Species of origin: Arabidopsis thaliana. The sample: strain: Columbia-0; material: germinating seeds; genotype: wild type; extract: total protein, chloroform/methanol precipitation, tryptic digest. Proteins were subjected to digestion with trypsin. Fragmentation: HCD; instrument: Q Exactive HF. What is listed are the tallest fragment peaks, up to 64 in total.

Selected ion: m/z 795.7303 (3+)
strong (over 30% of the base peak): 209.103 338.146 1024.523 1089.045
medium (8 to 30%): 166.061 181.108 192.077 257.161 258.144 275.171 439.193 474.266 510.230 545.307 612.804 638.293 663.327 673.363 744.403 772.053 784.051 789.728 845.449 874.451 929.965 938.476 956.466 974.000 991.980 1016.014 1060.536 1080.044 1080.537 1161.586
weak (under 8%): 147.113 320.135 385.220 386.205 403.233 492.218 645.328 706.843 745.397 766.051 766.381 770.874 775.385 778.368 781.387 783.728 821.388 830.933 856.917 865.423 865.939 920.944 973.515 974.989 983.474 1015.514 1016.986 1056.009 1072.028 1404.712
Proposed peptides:
- AHETAQSAK(+57.02)DKTSQTAQAAQQK (0.65)
- AHETAQSAKDK(+57.02)TSQTAQAAQQK (0.05)
- anything else (0.30)
The doubt is over which residue is modified.
Ion assignments for the leading candidate:
b(2): 209.103
y(20)^2+: 1089.045
y(19)^2+: 1024.523
b(3): 338.146
p-H2O^3+: 789.728
y(20)-NH3^2+: 1080.537
y(21)^3+: 772.053
y(18)^2+: 974.000
y(10): 1060.536
y(8): 845.449
y(11): 1161.586
a(2): 181.108
y(16)^2+: 874.451
y(20)-H2O^2+: 1080.044
y(5): 545.307
y(7): 744.403
b(6): 638.293
b(11)^2+: 612.804
y(4): 474.266
y(19)-NH3^2+: 1016.014
y(17)-NH3^2+: 929.965
b(19)^2+: 991.980
b(18)^2+: 956.466
y(6): 673.363
b(4): 439.193
b(5): 510.230
y(2)-NH3: 258.144
y(2): 275.171
y(17)^2+: 938.476
y(2)-H2O: 257.161
b(12)^2+: 663.327
b(20)^2+: 1056.009
b(17)^2+: 920.944
y(3): 403.233
b(16)^2+: 856.917
y(9): 973.515
b(5)-H2O: 492.218
y(1): 147.113
y(3)-NH3: 386.205
y(3)-H2O: 385.220
b(15)^2+: 821.388
b(3)-H2O: 320.135
y(19)-H2O^2+: 1015.514
b(19)-NH3^2+: 983.474
y(13): 1404.712
b(14)^2+: 770.874
y(15)^2+: 830.933
b(13)^2+: 706.843
y(16)-NH3^2+: 865.939